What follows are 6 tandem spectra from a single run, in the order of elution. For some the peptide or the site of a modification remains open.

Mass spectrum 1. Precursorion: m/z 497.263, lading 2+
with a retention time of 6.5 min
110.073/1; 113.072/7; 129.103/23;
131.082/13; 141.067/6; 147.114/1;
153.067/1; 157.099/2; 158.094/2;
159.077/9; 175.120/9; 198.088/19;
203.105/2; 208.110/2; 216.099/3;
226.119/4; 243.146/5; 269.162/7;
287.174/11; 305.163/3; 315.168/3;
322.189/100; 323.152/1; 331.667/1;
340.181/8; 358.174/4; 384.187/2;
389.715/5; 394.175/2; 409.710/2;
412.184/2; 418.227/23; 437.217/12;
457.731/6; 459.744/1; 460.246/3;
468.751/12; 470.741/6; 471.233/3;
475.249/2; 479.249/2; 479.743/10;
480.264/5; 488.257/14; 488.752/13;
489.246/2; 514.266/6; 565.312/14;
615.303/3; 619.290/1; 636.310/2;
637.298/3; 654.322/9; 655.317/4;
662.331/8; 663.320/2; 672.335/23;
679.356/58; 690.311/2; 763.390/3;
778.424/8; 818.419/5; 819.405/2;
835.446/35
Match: GTGVNKDFR, confident, 99%
Theoretical neutral mass: 992.5039 Da
From protein: Catalase (DEACI_1296, A0A8S0VWA6)
Species: Acididesulfobacillus acetoxydans
Interpreted peaks: 129.103 internal GV-CO, 131.082 a2, 141.067 b2-H2O, 157.099 internal GV, 158.094 y1-NH3, 159.077 b2, 175.120 y1, 198.088 b3-H2O, 216.099 b3, 243.146 internal NK, 287.174 a4, 305.163 y2-NH3, 315.168 b4, 322.189 y2, 331.667 y5-NH3++, 340.181 y5++, 358.174 internal NKD, 389.715 y6++, 409.710 y7-NH3++, 412.184 b5-NH3, 418.227 y7++, 437.217 y3, 459.744 y8-H2O++, 468.751 y8++, 488.257 p-H2O++, 488.752 p-NH3++, 565.312 y4, 654.322 b7-H2O, 662.331 y5-NH3, 672.335 b7, 679.356 y5, 778.424 y6, 818.419 y7-NH3, 819.405 b8, 835.446 y7

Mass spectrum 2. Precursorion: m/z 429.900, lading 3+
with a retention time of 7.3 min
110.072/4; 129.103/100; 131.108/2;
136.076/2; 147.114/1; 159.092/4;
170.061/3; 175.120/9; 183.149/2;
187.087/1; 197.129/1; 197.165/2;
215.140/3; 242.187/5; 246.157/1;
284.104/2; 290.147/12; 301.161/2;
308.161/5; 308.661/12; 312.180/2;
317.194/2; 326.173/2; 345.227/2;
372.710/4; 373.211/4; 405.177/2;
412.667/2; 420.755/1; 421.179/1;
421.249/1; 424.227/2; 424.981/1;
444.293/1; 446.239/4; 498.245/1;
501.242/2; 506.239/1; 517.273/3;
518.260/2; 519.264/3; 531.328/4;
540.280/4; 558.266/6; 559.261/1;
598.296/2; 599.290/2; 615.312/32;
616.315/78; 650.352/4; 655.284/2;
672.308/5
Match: HEKYAQSVVAR, fairly confident, 90%
Theoretical neutral mass: 1286.6731 Da
From protein: Threonine--tRNA ligase (thrS, A0A8S0Y1T8)
Species: Acididesulfobacillus acetoxydans
Interpreted peaks: 110.072 H immonium, 136.076 Y immonium, 175.120 y1, 246.157 y2, 345.227 y3, 424.227 p-NH3+++, 444.293 y4, 531.328 y5, 558.266 b4

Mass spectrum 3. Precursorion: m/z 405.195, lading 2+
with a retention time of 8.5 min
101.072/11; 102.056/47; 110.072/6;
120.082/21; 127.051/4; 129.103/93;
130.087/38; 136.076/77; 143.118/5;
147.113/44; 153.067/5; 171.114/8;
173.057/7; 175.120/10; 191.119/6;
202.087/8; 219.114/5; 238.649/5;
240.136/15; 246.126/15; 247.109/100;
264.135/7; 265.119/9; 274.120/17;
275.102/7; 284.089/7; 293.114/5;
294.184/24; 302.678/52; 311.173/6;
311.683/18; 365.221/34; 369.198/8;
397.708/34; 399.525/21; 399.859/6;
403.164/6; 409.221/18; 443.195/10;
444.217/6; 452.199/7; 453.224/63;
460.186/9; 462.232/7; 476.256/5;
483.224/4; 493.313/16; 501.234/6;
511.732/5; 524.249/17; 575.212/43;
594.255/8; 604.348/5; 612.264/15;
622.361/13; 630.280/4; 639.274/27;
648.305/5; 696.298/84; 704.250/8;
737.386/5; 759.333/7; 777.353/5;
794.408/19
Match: LGDDYAR, confident, 98%
Theoretical neutral mass: 808.3715 Da
From protein: Glutamine--fructose-6-phosphate aminotransferase [isomerizing] (glmS, A0A8S0VW29)
Species: Acididesulfobacillus acetoxydans
Interpreted peaks: 136.076 Y immonium, 143.118 a2, 171.114 b2, 175.120 y1, 409.221 y3, 524.249 y4, 639.274 y5, 696.298 y6
Apparently also in the isolation window: QYEGDEKAFK (3+, m/z 405.53): 147.113 y1, 294.184 y2, 365.221 y3, 493.313 y4, 622.361 y5, 737.386 y6, 794.408 y7

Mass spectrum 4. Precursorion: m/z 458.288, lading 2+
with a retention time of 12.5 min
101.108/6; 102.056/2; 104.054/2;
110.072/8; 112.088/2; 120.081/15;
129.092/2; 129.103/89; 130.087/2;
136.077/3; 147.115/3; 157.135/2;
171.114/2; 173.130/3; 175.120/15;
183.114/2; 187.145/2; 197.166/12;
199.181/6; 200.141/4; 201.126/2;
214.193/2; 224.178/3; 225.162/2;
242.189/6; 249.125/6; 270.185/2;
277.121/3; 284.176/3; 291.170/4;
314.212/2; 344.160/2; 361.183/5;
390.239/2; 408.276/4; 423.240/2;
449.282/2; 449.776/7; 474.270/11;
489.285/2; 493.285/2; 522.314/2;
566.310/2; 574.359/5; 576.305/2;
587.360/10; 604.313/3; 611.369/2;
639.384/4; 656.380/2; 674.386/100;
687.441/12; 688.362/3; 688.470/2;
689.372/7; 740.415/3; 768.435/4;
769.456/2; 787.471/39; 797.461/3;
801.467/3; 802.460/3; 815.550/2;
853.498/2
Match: KISLIADR, confident, 99%
Theoretical neutral mass: 914.5549 Da
From protein: Uridine kinase (DEACI_1401, A0A8S0VWP1)
Species: Acididesulfobacillus acetoxydans
Interpreted peaks: 101.108 a1, 112.088 R-NH3 immonium, 173.130 internal IS-CO, 175.120 y1, 183.114 internal IS-H2O, 201.126 internal IS, 214.193 a2, 224.178 b2-H2O, 225.162 b2-NH3, 242.189 b2, 344.160 y3-NH3, 361.183 y3, 449.282 p-H2O++, 449.776 p-NH3++, 474.270 y4, 587.360 y5, 656.380 y6-H2O, 674.386 y6, 769.456 y7-H2O, 787.471 y7

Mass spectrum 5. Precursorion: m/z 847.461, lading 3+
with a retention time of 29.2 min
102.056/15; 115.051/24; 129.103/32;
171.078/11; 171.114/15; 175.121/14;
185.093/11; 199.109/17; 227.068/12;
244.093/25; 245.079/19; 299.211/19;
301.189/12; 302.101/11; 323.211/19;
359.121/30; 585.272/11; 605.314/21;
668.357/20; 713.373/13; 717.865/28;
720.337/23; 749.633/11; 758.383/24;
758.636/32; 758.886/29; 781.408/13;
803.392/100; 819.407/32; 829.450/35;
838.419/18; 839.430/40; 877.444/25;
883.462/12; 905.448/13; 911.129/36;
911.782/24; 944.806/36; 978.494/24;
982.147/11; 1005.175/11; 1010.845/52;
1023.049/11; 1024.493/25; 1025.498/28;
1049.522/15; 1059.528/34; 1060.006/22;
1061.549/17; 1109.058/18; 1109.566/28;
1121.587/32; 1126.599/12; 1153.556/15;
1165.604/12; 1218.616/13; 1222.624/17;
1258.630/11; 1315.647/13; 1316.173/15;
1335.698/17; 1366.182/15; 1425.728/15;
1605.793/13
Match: KAVPTWEAPPKPGPDQFYLLTGK, tentative, 60%; else other, tentative, 40%
Interpreted peaks: 102.056 E immonium, 129.103 y1-H2O, 299.211 b3, 668.357 y12++, 829.450 y15++, 883.462 b8, 1121.587 y20++, 1335.698 y12
Apparently also in the isolation window: GGEDPTTTDANLVAGRLDPGNFENKVDMEAVR (4+, m/z 847.91): 115.051 b2, 175.121 y1, 244.093 b3, 359.121 b4, 605.314 y5, 720.337 y6, 819.407 y7, 1061.549 y9

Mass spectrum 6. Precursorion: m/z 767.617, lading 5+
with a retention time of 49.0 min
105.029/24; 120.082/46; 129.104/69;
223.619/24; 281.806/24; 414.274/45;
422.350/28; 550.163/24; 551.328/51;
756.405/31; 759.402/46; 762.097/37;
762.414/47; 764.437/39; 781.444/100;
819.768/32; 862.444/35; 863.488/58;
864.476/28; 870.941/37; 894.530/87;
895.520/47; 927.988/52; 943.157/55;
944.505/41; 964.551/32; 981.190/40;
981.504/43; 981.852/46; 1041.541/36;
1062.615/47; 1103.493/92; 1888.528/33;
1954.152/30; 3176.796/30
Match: SGGERIDATTDPKGAVANLVEKVFQENIIMVHPAVK, tentative, 60%; else other, tentative, 40%
Interpreted peaks: 120.082 F immonium, 129.104 y1-H2O, 414.274 y4, 551.328 y5, 781.444 y7, 870.941 b18++, 894.530 y8, 943.157 b27+++, 1041.541 b21++, 1103.493 b11

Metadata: Organism: Acididesulfobacillus acetoxydans. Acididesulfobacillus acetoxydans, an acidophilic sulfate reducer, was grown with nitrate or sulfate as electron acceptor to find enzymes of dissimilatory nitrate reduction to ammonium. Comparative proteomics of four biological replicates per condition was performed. Recorded for this sample: strain: DSM 29876; material: cells; medium: anoxic basal medium with glycerol and yeast extract; time: mid-exponential phase; treatment: nitrate as electron acceptor (20 mM nitrate). Proteins were digested with trypsin. For these measurements the instrument was Orbitrap Exploris 480 and fragmentation was done by HCD.